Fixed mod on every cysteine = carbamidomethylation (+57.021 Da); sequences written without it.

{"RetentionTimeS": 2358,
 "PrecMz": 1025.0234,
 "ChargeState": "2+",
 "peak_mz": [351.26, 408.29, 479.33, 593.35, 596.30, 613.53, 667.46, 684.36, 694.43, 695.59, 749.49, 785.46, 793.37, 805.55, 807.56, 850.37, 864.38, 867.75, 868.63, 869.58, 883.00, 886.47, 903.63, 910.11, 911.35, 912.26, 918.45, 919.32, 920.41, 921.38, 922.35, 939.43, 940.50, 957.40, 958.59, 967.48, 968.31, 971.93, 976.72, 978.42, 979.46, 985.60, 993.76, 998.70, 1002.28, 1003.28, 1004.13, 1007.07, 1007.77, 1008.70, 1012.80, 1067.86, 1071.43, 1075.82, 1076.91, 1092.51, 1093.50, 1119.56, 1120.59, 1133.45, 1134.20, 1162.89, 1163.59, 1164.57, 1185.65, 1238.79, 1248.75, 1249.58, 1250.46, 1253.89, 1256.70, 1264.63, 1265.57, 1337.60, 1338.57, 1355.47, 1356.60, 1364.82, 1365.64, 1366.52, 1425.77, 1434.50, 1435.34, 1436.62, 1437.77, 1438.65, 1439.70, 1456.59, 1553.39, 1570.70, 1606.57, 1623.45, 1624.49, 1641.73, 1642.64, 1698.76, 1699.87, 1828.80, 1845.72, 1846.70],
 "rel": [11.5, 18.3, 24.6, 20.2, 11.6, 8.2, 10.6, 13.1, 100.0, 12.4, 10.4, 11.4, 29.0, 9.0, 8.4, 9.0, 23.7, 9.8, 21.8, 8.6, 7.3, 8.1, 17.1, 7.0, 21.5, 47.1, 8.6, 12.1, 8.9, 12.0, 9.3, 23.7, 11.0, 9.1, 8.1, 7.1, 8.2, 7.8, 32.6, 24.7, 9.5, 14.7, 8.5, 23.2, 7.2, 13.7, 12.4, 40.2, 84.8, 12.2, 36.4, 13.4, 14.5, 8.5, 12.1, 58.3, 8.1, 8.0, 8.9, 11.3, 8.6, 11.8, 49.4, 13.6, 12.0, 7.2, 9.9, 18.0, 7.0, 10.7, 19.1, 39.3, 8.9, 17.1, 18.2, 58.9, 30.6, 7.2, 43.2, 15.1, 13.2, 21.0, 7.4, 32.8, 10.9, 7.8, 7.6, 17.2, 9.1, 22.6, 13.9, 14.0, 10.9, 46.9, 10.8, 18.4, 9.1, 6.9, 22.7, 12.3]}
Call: NVASAGLATTANNAVTNAGFGK [confident, 99%]
Backbone bonds with an ion: 16 of 21; Measured neutral mass: 2048.032 Da
Assignments: y3 (351.26); y4 (408.29); y5 (479.33); y6 (593.35); b7-NH3 (596.30); b8 (684.36); y7 (694.43); y7 M+1 (695.59); b9 (785.46); y8 (793.37); y9 (864.38); y19++ (883.00); b10 (886.47); y20++ (918.45); b11-H2O (939.43); b11-H2O M+1 (940.50); b11 (957.40); y10 (978.42); y10 M+1 (979.46); b12 (1071.43); y11 (1092.51); y11 M+1 (1093.50); y12 (1163.59); y12 M+1 (1164.57); b13 (1185.65); b14 (1256.70); y13 (1264.63); y13 M+1 (1265.57); b15-H2O (1337.60); b15-NH3 (1338.57); y14 (1365.64); y14 M+1 (1366.52); y15 (1436.62); y15 M+1 (1437.77); b16 (1456.59); b17 (1570.70); b18 (1641.73); b18 M+1 (1642.64); b19 (1698.76); b19 M+1 (1699.87); b20-NH3 (1828.80); b20 (1845.72); b20 M+1 (1846.70)

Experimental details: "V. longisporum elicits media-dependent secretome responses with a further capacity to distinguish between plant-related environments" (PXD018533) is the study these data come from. This one is from Verticillium longisporum. Sample details: strain: Vl43; material: culture supernatant (exoproteome); medium: simulated xylem medium; time: 4 days in test medium after 4 days pre-culture. Protease: trypsin. Mass spectrometer LTQ Orbitrap Velos, fragmentation CID. Fragment masses are of low resolution, good to about 0.5 m/z.